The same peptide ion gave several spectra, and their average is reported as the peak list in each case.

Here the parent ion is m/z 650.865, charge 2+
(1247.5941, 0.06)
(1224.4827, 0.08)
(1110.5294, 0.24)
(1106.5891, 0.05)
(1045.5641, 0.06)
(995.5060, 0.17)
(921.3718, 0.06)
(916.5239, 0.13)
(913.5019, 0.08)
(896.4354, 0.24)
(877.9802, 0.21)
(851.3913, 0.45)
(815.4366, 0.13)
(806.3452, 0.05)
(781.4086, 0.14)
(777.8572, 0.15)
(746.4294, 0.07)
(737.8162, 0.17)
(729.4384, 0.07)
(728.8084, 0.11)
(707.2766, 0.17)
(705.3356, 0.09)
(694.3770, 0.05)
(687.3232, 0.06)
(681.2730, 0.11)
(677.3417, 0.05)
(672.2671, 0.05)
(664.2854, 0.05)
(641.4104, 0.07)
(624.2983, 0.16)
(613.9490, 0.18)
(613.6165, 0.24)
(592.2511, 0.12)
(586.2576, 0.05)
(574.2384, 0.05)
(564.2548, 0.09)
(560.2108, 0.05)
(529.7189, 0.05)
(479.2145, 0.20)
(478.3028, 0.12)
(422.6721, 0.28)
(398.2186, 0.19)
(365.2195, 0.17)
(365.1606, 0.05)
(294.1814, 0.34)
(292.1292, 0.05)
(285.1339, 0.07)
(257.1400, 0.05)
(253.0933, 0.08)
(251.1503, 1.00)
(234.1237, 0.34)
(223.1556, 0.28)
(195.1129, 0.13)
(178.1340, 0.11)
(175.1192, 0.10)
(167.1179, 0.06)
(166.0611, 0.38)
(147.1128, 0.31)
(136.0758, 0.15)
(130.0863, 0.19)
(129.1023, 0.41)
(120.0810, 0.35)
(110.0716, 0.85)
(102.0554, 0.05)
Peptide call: AALEGLTTQLQR
Assignment confidence: 0.90
Chemical formula: C55H97N17O19 | Theoretical neutral mass: 1299.7147 Da | Share of listed intensity explained: 4% | Stretches of unproven order: A1-L3, G5-L6, T7-Q11
Peaks accounted for: 102.0554 is E immonium; 175.1192 is y1; 746.4294 is y6; 916.5239 is y8; 1045.5641 is y9

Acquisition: Species sampled: Escherichia coli. Fragmentation was done with HCD.